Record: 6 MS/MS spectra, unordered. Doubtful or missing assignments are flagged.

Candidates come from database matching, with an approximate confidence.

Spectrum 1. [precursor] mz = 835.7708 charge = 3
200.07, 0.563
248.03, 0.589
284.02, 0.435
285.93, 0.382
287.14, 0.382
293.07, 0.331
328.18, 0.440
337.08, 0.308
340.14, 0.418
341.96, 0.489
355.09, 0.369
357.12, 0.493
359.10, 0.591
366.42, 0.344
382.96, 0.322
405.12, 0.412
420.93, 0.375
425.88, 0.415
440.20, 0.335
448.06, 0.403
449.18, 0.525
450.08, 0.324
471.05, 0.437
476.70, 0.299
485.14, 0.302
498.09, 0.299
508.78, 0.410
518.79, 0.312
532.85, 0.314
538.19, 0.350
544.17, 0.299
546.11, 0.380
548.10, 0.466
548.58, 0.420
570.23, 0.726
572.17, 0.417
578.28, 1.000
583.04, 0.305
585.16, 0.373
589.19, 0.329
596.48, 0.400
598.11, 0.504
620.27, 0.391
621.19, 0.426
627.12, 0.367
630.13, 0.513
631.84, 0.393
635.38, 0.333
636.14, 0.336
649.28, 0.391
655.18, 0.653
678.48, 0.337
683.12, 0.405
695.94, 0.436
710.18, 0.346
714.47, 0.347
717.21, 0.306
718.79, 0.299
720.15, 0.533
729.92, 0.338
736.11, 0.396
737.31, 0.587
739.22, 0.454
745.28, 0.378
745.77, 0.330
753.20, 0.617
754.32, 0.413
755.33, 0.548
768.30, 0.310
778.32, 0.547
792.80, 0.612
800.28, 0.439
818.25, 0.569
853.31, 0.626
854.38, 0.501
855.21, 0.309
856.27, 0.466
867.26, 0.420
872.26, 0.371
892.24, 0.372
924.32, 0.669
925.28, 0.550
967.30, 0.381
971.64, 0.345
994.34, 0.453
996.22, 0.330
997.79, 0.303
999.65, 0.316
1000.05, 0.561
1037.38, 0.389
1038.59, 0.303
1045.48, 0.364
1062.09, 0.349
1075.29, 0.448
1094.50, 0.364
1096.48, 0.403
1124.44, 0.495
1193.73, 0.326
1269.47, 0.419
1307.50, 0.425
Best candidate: VPEDEIATQLDGLSLAYLESLTK
Certainty: strong
Precursor error: +0.3 ppm
Measured neutral mass: 2504.291 Da
Labelled peaks: [(248.03, "y2"), (448.06, "y4"), (853.31, "y7"), (924.32, "y8"), (1037.38, "y9"), (1124.44, "y10"), (570.23, "b5"), (683.12, "b6"), (1096.48, "b10")]

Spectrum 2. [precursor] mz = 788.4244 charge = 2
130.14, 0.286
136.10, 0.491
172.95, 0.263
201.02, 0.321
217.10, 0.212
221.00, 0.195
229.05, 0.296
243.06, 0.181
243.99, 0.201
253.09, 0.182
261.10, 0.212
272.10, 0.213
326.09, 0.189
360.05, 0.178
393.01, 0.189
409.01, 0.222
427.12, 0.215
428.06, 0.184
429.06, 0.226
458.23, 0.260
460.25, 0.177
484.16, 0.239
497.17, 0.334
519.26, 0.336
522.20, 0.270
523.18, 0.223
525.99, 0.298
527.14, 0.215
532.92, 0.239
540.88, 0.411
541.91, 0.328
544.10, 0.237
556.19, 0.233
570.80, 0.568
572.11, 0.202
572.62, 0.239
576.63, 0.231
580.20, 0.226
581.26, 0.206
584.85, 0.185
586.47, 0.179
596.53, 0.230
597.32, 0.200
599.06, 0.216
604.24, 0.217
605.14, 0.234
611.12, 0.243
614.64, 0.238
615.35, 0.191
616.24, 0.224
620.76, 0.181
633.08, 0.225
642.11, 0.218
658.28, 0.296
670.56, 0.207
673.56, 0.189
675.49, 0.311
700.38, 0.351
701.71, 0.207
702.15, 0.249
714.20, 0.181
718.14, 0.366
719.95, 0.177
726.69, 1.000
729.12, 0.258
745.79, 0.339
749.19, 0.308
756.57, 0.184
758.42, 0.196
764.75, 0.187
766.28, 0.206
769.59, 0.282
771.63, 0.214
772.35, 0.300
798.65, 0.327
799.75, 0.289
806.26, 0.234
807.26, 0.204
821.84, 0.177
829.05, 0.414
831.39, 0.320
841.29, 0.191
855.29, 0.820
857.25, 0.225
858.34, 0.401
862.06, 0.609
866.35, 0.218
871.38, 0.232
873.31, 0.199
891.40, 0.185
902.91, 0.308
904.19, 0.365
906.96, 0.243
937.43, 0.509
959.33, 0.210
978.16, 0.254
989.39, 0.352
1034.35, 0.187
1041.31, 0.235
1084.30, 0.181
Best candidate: no peptide assigned
Measured neutral mass: 1574.834 Da

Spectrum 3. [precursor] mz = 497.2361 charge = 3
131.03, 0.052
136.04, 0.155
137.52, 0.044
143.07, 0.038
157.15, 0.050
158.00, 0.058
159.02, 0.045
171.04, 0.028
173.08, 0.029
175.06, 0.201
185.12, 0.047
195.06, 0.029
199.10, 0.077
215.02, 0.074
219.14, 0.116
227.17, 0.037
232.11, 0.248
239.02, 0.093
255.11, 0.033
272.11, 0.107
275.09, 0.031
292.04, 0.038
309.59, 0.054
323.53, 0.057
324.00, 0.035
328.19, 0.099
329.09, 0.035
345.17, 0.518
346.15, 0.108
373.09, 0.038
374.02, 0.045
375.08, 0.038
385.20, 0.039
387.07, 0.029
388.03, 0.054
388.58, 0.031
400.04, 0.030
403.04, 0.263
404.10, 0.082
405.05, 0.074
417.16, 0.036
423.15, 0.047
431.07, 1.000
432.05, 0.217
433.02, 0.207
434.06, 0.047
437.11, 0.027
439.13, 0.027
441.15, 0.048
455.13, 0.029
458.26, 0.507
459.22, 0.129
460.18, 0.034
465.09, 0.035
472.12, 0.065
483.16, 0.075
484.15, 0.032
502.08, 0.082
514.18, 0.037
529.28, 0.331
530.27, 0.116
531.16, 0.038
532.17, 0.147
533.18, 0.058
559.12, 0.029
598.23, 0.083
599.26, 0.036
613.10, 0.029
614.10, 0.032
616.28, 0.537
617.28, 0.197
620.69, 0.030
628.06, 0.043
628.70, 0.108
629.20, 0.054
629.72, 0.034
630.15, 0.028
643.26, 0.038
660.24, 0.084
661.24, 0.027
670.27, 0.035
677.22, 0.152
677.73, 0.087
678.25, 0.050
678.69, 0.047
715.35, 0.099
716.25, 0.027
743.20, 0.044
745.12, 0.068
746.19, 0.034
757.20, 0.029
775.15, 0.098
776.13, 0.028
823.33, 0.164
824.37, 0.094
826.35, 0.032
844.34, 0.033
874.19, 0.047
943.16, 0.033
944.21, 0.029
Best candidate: [Gln->pyro-Glu]-QM[Oxidation]NIMDNIWLGR
Certainty: weak
Alternatives: [Gln->pyro-Glu]-QMNIM[Oxidation]DNIWLGR (very weak)
Measured neutral mass: 1488.686 Da
Labelled peaks for the first candidate: [(175.06, "y1"), (232.11, "y2"), (345.17, "y3"), (616.28, "y10(2+)"), (373.09, "b3"), (328.19, "y3-NH3"), (458.26, "a4")]

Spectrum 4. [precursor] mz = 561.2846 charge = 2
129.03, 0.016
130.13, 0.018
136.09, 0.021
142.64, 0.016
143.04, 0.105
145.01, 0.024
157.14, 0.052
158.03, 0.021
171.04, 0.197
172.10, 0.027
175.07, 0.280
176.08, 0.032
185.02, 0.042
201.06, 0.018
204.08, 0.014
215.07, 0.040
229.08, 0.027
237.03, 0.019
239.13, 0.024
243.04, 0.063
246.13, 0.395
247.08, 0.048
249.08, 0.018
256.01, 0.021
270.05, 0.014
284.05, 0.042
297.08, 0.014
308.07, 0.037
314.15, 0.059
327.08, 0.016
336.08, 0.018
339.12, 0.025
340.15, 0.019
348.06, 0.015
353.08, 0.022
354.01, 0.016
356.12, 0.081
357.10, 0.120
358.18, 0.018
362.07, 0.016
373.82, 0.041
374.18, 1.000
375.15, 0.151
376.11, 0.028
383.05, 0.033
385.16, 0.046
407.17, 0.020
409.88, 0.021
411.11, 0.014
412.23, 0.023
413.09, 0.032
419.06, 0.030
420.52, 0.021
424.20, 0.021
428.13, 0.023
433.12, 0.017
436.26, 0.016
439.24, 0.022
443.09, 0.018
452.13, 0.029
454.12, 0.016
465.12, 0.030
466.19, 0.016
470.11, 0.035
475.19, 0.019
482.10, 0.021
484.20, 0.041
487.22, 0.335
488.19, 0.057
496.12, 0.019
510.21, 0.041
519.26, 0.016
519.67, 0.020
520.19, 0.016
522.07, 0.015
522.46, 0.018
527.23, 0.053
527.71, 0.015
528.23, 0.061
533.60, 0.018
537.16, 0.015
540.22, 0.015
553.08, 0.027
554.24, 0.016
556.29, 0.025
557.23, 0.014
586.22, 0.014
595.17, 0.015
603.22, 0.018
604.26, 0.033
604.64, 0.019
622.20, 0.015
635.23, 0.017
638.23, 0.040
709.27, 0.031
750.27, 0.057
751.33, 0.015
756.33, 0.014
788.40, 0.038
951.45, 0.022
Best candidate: none found
Measured neutral mass: 1120.555 Da

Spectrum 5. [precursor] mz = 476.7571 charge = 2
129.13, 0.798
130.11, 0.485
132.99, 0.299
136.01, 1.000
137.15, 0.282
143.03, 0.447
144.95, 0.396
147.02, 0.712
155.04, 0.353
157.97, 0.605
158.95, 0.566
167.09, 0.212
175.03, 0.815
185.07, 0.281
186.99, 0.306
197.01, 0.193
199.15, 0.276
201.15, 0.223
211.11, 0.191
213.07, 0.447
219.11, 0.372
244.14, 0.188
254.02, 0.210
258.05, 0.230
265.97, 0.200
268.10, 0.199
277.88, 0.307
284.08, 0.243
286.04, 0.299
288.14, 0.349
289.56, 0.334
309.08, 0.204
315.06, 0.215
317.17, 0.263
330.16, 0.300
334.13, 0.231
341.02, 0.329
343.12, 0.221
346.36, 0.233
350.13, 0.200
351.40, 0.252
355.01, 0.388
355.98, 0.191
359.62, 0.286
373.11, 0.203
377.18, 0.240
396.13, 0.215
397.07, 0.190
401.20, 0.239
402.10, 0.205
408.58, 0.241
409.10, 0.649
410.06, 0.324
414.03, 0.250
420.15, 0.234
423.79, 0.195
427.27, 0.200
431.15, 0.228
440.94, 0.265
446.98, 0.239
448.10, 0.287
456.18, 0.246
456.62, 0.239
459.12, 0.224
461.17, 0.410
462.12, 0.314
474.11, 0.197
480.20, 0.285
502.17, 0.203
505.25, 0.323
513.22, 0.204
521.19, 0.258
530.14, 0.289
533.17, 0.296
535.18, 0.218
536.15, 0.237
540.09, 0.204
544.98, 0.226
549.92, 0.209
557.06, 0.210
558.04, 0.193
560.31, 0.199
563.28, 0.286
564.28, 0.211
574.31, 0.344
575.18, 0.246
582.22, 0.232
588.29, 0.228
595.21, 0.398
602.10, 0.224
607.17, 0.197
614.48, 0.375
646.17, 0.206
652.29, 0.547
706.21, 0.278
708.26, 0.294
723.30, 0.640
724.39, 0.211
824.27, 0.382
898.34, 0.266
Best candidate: none found
Measured neutral mass: 951.500 Da

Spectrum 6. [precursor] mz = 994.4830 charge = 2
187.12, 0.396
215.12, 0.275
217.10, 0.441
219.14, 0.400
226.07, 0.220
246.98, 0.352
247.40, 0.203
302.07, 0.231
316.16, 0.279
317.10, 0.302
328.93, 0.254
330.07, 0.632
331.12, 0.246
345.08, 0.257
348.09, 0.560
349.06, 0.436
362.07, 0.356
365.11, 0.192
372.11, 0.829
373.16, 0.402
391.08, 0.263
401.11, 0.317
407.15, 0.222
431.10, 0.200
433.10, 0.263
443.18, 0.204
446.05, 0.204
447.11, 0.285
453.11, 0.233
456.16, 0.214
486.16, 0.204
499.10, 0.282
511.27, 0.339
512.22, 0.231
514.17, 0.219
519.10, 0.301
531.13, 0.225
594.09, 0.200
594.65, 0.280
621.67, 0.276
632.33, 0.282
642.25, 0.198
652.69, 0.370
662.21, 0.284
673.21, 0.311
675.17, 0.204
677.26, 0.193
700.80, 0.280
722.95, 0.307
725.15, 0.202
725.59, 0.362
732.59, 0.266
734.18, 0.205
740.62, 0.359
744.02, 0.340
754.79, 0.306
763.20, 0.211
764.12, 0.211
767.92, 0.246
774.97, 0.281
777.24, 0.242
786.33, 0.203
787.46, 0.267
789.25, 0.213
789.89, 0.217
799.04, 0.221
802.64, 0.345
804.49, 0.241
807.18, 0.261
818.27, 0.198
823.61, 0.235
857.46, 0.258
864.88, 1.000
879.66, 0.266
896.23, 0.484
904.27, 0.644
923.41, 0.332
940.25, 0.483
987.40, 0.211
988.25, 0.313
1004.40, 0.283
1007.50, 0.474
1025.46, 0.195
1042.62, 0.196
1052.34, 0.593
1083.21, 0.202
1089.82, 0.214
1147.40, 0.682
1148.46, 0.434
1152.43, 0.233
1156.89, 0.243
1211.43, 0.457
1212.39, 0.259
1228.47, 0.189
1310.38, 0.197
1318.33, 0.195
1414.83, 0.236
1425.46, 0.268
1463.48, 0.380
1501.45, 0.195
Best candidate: no peptide assigned
Measured neutral mass: 1986.951 Da

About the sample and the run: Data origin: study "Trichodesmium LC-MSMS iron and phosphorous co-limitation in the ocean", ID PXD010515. organism=Trichodesmium erythraeum IMS101. Conditions of this sample: strain: IMS101. enzyme=trypsin. Spectra from Orbitrap Fusion. MS2 resolution: low (0.5 m/z tolerance).